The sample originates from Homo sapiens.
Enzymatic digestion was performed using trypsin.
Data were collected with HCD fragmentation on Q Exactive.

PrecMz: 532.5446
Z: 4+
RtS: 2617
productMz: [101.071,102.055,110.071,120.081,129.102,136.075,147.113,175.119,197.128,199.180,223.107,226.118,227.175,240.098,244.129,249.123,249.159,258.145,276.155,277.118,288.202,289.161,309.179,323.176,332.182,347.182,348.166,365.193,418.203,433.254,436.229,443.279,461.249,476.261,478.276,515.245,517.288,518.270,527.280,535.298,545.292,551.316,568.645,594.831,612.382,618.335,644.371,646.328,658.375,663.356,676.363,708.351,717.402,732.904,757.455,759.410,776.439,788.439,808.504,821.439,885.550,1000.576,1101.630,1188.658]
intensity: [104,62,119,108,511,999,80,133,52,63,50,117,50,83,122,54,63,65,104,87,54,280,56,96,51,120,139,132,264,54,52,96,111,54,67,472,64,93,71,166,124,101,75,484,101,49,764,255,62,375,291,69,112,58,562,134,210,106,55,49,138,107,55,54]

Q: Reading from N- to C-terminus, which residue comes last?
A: R, that is, arginine.

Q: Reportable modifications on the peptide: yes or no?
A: No, none to report.

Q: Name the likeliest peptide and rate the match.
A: QVHIGQLYSTDKLIIENR
How sure: almost certain, 99%

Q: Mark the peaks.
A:
| m/z | ion |
|---|---|
| 101.07 | a1 |
| 102.06 | E immonium |
| 110.07 | H immonium |
| 136.08 | Y immonium |
| 175.12 | y1 |
| 199.18 | int LI-CO |
| 227.18 | int LI |
| 244.13 | int DK |
| 289.16 | y2 |
| 323.18 | b6-H2O(2+) |
| 332.18 | b6(2+) |
| 347.18 | b3-H2O |
| 348.17 | b3-NH3 |
| 365.19 | b3 |
| 418.20 | y3 |
| 436.23 | int HIGQ |
| 443.28 | y7(2+) |
| 461.25 | b4-NH3 |
| 478.28 | b4 |
| 517.29 | b5-H2O |
| 518.27 | b5-NH3 |
| 535.30 | b5 |
| 551.32 | y9(2+) |
| 594.83 | y10(2+) |
| 644.37 | y5 |
| 646.33 | b6-NH3 |
| 663.36 | b6 |
| 676.36 | y11(2+) |
| 732.90 | y12(2+) |
| 757.46 | y6 |
| 759.41 | b7-NH3 |
| 776.44 | b7 |
| 885.55 | y7 |
| 1000.58 | y8 |
| 1101.63 | y9 |
| 1188.66 | y10 |

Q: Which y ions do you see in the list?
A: y1, y2, y3, y5, y6, y7, y8, y9, y10, y11 and y12.

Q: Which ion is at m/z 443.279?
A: m/z 443.279 is y7(2+): the last 7 residues (KLIIENR), charge 2+.

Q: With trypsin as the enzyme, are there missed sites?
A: Yes; the enzyme missed 1, after K12.